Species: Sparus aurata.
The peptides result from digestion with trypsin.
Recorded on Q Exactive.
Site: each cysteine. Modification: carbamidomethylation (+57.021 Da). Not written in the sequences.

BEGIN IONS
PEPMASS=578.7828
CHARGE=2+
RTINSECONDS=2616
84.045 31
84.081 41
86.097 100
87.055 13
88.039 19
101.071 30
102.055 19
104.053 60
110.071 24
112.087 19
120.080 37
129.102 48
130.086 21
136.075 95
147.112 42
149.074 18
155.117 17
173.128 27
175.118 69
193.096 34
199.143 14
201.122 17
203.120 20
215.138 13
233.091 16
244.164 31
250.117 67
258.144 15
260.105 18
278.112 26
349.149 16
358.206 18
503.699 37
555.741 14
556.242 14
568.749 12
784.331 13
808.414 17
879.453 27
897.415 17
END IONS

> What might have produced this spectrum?
  NYASYSINPK - confident

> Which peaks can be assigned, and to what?
86.097: imm L/I; 136.075: imm Y; 250.117: a2; 129.102: y1-H2O; 147.112: y1; 84.081: imm K-NH3; 244.164: y2; 879.453: y8; 173.128: int SI-CO; 278.112: b2; 130.086: y1-NH3; 260.105: b2-H2O; 358.206: y3; 808.414: y7; 201.122: int SI; 349.149: b3; 87.055: a1

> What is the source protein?
Molecule interacting with CasL protein 1 (MICAL1, A0A671UJ42), residues 452 to 461.

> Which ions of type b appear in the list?
b2 and b3.

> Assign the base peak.
That peak, m/z 86.097, is imm L/I: the immonium ion of leucine or isoleucine.

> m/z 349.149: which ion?
Identity of m/z 349.149: b3 - the first 3 residues (NYA), charge 1+.